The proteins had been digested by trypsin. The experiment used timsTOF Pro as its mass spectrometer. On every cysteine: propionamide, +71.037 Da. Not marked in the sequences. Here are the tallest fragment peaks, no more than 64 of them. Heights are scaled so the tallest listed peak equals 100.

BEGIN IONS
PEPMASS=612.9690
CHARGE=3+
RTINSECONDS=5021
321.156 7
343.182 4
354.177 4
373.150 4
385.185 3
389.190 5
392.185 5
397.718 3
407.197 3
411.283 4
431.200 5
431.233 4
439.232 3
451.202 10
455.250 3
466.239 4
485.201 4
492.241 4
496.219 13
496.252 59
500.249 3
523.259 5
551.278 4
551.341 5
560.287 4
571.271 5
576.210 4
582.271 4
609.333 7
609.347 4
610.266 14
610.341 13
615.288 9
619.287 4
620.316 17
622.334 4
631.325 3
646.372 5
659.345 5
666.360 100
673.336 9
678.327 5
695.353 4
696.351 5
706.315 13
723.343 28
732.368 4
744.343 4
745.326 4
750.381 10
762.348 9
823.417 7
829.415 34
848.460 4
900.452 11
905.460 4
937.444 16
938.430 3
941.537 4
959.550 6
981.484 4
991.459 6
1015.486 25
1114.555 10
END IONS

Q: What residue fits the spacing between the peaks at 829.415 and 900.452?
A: The step is 71.037; alanine (A) has residue mass 71.037 and matches it.

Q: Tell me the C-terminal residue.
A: Arginine (R)

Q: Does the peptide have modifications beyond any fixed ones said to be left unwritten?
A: No, none.

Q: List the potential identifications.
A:
1. YGFQNIVDAYGIGTYR	very high, 99%

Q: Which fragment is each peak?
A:
- 439.232: y3
- 496.252: y4
- 609.333: y5
- 666.360: y6
- 829.415: y7
- 900.452: y8
- 1015.486: y9
- 1114.555: y10
- 496.219: b4
- 610.266: b5
- 723.343: b6
- 937.444: b8
- 321.156: y2-NH3
- 706.315: b6-NH3
- 991.459: b9-NH3
- 582.271: a5
- 695.353: a6